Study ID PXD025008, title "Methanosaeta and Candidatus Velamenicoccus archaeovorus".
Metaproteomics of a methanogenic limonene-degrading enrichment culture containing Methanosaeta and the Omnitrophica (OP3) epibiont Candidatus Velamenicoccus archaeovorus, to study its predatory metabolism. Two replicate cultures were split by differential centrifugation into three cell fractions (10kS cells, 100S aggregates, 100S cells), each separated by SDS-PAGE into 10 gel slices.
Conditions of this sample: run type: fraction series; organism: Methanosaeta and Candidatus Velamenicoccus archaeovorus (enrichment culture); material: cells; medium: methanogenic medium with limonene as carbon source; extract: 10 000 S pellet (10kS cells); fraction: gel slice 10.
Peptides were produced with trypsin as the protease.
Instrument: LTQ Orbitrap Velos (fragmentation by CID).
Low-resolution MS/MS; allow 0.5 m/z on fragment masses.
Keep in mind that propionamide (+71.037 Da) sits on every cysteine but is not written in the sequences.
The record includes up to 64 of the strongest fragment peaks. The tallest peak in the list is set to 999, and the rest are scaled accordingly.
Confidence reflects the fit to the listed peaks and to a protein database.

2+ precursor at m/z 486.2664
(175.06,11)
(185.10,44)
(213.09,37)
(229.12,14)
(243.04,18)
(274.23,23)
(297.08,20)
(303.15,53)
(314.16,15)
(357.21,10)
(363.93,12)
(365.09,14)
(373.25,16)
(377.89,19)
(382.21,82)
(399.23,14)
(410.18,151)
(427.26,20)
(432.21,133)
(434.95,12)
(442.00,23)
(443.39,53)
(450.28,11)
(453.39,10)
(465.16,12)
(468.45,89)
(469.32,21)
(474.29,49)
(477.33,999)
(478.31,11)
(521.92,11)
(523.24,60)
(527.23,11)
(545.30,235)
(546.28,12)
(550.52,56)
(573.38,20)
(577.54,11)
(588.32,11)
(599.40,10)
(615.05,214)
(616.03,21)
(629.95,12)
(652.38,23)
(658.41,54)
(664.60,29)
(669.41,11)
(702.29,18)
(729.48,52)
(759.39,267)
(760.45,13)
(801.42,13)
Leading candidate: QNAILEQR [high]
PTMs: none; Elemental formula: C40H70N14O14; Calculated mass: 970.5196 Da; Matched intensity: 57%; Residues whose order the peaks leave open: Q1-N2, Q7-R8
Peak annotations: y2 (303.15) | y3 (432.21) | y4 (545.30) | y5 (658.41) | y6 (729.48) | b3-NH3 (297.08) | b4-NH3 (410.18) | b5-NH3 (523.24) | b6-NH3 (652.38) | p-H2O 2+ (477.33) | y4 M+1 (546.28)